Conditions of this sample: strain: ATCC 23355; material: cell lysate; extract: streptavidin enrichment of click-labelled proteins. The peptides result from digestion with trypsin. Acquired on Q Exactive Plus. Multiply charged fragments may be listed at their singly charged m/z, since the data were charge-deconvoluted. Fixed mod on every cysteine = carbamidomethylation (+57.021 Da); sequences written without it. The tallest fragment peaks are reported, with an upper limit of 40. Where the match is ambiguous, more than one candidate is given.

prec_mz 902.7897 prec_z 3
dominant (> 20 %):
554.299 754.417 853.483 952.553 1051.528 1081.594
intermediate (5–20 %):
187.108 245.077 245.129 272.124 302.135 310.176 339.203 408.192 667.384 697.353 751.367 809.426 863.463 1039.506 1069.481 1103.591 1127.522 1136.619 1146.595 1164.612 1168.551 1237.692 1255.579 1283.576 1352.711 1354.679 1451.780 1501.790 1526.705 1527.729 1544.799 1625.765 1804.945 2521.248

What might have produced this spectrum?
SVDEQDDKPLQVDGVEVVSLPFYK (99%)

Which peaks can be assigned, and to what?
310.176 is y2+ | 554.299 is y4+ | 667.384 is y5+ | 754.417 is y6+ | 853.483 is y7+ | 952.553 is y8+ | 1081.594 is y9+ | 1237.692 is y11+ | 1352.711 is y12+ | 1451.780 is y13+ | 187.108 is b2+ | 302.135 is b3+ | 1127.522 is b10+ | 1255.579 is b11+ | 1526.705 is b14+ | 1625.765 is b15+ | 245.077 is internal-DE | 245.129 is internal-PF | 272.124 is internal-VDG | 339.203 is internal-PLQ | 408.192 is internal-PFY

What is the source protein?
tRNA sulfurtransferase (thiI, A0A7H8UKT2), residues 415 to 438.

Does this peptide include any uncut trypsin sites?
No.

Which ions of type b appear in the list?
b2, b3, b10, b11, b14 and b15.

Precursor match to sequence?
Calculation gives m/z 902.7885, hence an error of +1.4 ppm.